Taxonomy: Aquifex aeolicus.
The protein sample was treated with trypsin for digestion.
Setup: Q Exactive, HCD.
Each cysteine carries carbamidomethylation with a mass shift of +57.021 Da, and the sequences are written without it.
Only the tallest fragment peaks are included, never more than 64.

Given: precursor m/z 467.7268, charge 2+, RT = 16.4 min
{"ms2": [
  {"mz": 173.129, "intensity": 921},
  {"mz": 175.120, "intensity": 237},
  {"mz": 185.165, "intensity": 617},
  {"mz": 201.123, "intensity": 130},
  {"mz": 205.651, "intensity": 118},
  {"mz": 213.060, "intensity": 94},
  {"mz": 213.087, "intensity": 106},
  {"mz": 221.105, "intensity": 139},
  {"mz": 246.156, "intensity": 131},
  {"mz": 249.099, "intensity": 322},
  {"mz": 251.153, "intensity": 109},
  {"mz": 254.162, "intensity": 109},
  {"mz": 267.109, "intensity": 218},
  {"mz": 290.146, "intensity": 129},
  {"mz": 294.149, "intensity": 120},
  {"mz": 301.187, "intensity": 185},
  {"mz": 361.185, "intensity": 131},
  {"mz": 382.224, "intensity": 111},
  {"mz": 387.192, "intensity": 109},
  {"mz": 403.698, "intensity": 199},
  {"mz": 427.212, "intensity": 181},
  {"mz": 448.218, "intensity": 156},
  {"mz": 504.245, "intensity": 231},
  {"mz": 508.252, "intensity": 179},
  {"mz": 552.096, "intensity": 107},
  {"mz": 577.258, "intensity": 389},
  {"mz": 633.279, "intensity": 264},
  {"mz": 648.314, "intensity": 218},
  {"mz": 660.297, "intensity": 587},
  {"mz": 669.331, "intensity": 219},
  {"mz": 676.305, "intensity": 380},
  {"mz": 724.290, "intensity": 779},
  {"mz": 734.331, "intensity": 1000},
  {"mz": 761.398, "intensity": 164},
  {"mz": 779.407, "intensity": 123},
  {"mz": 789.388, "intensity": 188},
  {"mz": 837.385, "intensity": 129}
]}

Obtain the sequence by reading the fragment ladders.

Precursor at m/z 467.7268 and 2+, hence neutral mass 933.439 Da.

Take water plus a proton (19.018) as the start and read the y series from the C-terminus:
y1 175.120: +156.102 = R
y2 246.156: +71.036 = A
y4 504.245: +258.089 = maybe E + E
y5 633.279: +129.034 = E
y6 734.331: +101.052 = T
Step from the final y ion to the whole peptide (MH+): 200.12 = perhaps L/I + S, or T + V (order unknown)

Result: [gap 200.12]TE[gap 258.089]AR, incomplete where a mass is shown.

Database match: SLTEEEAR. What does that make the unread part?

200.12: SL, 200.116 by calculation
258.089: EE, 258.085 by calculation
Whole peptide: calculated 933.440 Da, measured 933.439.

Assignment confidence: 99%
Explained peaks:
ion	m/z
a2	173.129
y1	175.120
b2	201.123
y2	246.156
y4	504.245
y5	633.279
y6	734.331